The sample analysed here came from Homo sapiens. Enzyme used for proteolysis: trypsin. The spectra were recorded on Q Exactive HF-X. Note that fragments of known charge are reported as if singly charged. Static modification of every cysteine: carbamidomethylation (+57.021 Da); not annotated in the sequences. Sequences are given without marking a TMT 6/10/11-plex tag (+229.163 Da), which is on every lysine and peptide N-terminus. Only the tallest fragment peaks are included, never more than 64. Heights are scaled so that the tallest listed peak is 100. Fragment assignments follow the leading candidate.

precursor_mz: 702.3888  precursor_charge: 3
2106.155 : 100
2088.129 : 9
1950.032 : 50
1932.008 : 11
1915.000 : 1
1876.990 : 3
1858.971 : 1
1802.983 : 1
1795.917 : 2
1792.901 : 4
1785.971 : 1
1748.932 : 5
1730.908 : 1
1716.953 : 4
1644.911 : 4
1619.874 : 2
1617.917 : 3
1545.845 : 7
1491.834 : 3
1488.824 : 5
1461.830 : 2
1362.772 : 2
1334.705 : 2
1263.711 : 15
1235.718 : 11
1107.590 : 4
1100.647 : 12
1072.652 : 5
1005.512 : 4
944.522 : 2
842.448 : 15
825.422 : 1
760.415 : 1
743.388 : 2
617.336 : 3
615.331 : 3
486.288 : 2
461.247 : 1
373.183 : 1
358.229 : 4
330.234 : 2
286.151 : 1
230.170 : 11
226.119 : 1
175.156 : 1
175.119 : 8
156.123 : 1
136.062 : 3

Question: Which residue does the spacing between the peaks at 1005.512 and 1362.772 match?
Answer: Spacing 357.260 -> lysine (K) with a TMT 6/10/11-plex tag, residue mass 357.258.

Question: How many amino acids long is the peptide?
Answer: Length: 14 residues.

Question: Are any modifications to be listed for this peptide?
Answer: No, nothing to report.

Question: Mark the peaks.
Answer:
y1 +R 175.119
y4 +ASQ 461.247
y6 +GV 617.336
y8 +PQ 842.448
y9 +Y 1005.512
y10 +K 1362.772
y12 +EQ 1619.874
b1 +Q 358.229
b2 +Q 486.288
b3 +E 615.331
b4 +Q 743.388
b5 +K 1100.647
b6 +Y 1263.711
b8 +PQ 1488.824
b9 +G 1545.845
b10 +V 1644.911
b12 +AS 1802.983
y2-NH3 286.151
y3-NH3 373.183
y8-NH3 825.422
y13-NH3 1730.908
a1 330.234
a5 1072.652
a6 1235.718
cleaved tag 230.170

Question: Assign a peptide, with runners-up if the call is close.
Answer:
1) QQEQKYPQGVASQR [0.99]

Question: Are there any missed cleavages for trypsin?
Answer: 1 left uncut: after K5.

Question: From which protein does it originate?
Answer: Insulin-like growth factor 2 mRNA-binding protein 2 (IGF2BP2, Q9Y6M1), residues 584 to 597.

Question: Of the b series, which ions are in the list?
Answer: b1, b2, b3, b4, b5, b6, b8, b9, b10 and b12.

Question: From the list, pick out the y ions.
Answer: y1, y4, y6, y8, y9, y10 and y12.